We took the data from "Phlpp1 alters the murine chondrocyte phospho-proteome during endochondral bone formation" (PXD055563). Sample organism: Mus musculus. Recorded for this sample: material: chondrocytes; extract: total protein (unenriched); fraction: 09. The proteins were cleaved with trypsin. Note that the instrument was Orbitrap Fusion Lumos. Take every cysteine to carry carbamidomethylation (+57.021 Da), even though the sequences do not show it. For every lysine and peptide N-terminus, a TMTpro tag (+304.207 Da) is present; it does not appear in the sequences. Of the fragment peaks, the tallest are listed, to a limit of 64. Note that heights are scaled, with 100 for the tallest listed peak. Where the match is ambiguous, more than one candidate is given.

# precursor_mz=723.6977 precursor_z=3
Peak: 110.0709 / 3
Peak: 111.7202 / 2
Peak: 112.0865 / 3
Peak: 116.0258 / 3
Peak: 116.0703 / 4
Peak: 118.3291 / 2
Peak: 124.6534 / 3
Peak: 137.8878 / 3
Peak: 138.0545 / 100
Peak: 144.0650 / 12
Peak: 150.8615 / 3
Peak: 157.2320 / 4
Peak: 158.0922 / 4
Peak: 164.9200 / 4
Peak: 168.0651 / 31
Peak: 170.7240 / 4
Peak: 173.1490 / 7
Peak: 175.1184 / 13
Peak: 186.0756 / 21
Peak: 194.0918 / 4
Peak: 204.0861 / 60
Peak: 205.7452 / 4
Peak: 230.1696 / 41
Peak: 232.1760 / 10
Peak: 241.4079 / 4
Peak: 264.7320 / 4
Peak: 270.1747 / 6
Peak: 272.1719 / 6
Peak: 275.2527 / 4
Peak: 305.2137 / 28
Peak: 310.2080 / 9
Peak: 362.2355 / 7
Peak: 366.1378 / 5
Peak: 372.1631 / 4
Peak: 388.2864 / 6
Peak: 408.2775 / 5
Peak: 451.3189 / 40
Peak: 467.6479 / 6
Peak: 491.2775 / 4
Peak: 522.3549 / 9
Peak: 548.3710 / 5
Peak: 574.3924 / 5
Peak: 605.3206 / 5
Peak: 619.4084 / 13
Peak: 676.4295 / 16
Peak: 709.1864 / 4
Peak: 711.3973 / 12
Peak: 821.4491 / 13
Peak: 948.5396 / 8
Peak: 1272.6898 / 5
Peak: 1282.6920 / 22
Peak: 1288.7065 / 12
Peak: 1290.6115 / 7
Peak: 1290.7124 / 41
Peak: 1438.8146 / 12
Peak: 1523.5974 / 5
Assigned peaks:
138.0545  HexNAc fragment oxonium
144.0650  HexNAc fragment oxonium
168.0651  HexNAc-2H2O oxonium
186.0756  HexNAc-H2O oxonium
204.0861  HexNAc oxonium
305.2137  cleaved tag
310.2080  y(3)²⁺
362.2355  b(1)
366.1378  HexHexNAc oxonium
451.3189  y(1)
491.2775  b(2)
522.3549  y(2)
605.3206  b(3)
619.4084  y(3)
676.4295  y(4)
821.4491  Y1²⁺
948.5396  y(7)
1438.8146  Y0
Ranking:
#1 GEN[+730.2644]GTGPAK (probable)
Theoretical neutral mass: 2168.0717 Da; Backbone bonds with an ion: 7 of 8; Precursor neutral mass: 2168.071 Da; Order not fixed by the main ion series: G4-T5